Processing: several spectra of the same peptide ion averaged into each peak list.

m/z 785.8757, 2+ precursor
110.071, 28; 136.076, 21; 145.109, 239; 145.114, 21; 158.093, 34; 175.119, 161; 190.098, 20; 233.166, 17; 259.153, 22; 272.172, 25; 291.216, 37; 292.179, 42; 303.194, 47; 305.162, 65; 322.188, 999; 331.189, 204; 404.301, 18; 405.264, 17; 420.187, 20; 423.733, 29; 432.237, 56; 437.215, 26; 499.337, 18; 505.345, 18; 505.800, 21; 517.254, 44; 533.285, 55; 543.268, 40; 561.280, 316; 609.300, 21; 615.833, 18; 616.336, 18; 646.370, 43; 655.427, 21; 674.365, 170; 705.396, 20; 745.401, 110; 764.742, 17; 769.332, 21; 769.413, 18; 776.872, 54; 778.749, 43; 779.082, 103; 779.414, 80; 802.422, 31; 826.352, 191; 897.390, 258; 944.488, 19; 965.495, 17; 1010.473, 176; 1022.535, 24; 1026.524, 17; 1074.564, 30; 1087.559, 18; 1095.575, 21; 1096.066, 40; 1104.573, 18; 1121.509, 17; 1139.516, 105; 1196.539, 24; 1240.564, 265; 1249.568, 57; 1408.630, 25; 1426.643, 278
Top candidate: [iTRAQ4plex]-WTELAGC[Carbamidomethyl]TADFR
Chance of being right: 0.99
Monoisotopic mass: 1569.7368 Da
Cleavages seen: 10 of 11
Stretches of unproven order: T8-A9
Peak identities:
- 175.119: y1
- 322.188: y2
- 437.215: y3
- 609.300: y5
- 769.332: y6
- 826.352: y7
- 897.390: y8
- 1010.473: y9
- 1139.516: y10
- 1240.564: y11
- 331.189: b1
- 432.237: b2
- 561.280: b3
- 674.365: b4
- 745.401: b5
- 802.422: b6
- 1249.568: b10
- 158.093: y1-17
- 305.162: y2-17
- 420.187: y3-17
- 1121.509: y10-18
- 543.268: b3-18
- 303.194: a1
- 533.285: a3
- 646.370: a4
- 776.872: prec-18^2
- 145.109: tag ion

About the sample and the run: The sample was prepared from Plasmodium falciparum. Fragmentation used: HCD.